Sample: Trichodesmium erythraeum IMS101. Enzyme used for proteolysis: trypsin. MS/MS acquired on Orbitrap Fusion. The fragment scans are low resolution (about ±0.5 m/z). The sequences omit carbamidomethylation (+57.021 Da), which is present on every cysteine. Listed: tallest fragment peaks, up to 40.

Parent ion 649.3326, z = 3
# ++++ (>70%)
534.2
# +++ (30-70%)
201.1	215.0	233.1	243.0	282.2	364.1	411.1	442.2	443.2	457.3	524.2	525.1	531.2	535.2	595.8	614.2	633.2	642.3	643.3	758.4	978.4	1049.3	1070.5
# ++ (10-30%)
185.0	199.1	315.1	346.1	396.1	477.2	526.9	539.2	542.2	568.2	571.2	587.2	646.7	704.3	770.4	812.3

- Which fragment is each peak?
  y3 +CGK	364.1
y4 +L	477.2
y5 +G	534.2
y6 +V	633.2
y7 +A	704.3
y10 +GGC	978.4
y11 +A	1049.3
y13++ +NQ	646.7
b2 +EI	243.0
b5 +VSL	542.2
y3-H2O	346.1
b4-H2O	411.1
b5-H2O	524.2
a2	215.0
y5 13C	535.2

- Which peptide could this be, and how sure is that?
  1) EIVSLINQAGGCAVGLCGK: 99%

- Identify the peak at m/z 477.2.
  The ion observed at m/z 477.2 is y4. It represents the last 4 residues (LCGK), charge 1+.

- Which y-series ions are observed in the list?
  y3, y4, y5, y6, y7, y10, y11 and y13.